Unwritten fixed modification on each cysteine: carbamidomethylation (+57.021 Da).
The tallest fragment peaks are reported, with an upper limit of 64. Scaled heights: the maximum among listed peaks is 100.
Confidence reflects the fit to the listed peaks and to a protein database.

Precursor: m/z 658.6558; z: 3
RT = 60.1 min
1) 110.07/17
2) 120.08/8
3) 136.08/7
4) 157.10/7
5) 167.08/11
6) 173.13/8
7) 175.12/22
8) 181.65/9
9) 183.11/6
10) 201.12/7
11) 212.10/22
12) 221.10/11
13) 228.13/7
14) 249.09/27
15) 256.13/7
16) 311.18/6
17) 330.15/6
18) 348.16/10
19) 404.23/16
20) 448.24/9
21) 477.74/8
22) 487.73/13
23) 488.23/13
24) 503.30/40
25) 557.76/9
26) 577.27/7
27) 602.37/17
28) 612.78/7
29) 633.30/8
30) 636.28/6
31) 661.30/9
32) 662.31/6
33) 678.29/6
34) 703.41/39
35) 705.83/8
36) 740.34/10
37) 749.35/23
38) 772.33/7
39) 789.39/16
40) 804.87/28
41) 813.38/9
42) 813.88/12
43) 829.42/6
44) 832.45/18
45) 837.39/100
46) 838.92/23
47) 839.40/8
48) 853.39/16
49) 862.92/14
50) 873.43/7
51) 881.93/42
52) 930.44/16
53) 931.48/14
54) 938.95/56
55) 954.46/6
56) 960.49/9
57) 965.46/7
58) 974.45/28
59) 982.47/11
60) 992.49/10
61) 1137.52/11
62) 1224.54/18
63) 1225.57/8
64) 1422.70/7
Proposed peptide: PNSPRPEGFCETVVTQR (near certain, 99%)
Modifications: only the fixed ones | Elemental formula: C83H132N26O28S | Monoisotopic mass: 1972.9425 Da | Share of listed intensity explained: 39% | Organism: Mycobacterium tuberculosis | Measured neutral mass: 1972.946 Da | Order not shown by the fragments: S3-F9, T15-Q16
Marked peaks: 175.12 is y1, 404.23 is y3, 503.30 is y4, 602.37 is y5, 703.41 is y6, 832.45 is y7, 992.49 is y8, 881.93 is y15++, 938.95 is y16++, 212.10 is b2, 982.47 is b9, 636.28 is b11++, 488.23 is y8-NH3++, 829.42 is y14-H2O++, 930.44 is y16-NH3++, 965.46 is b9-NH3, 678.29 is b12-NH3++, 173.13 is internal TV-CO, 183.11 is internal TV-H2O, 201.12 is internal TV, 120.08 is imm. F

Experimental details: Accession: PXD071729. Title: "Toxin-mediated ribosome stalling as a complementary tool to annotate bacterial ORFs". The sample analysed here came from Mycobacterium tuberculosis H37Rv. The protease here was trypsin. Tandem mass spectra were obtained on Orbitrap Eclipse.